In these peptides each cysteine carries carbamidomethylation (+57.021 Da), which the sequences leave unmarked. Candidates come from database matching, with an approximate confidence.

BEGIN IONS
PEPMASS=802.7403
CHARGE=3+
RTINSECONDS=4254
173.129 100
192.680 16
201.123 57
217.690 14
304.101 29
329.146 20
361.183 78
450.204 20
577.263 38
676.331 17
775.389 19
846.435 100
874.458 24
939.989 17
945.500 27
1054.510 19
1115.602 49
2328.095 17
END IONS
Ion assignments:
y3	361.183
y5	577.263
y6	676.331
y7	775.389
y8	874.458
y9	945.500
y10	1115.602
y15^2	846.435
b2	201.123
a2	173.129
internal-VDN	329.146
ID: SIVDNWPENHVK[Acetyl]AVVVTDGER [highly likely]
Modified residues: acetylation on K12; Monoisotopic mass: 2405.1975 Da; Precursor error: +0.6 ppm; Backbone bonds with an ion: 9 of 20; From protein: NAD-dependent malic enzyme, mitochondrial (ME2, P23368); Location: 145-165; Protein's organism: Homo sapiens; Neutral mass: 2405.199 Da; Residues whose order the peaks leave open: S1-I2, V3-W6, P7-V11, T17-D18, G19-R21

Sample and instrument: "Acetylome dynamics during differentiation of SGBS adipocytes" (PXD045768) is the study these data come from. This sample is of Homo sapiens origin. The enzyme used for digestion was trypsin. Source instrument: Q Exactive HF.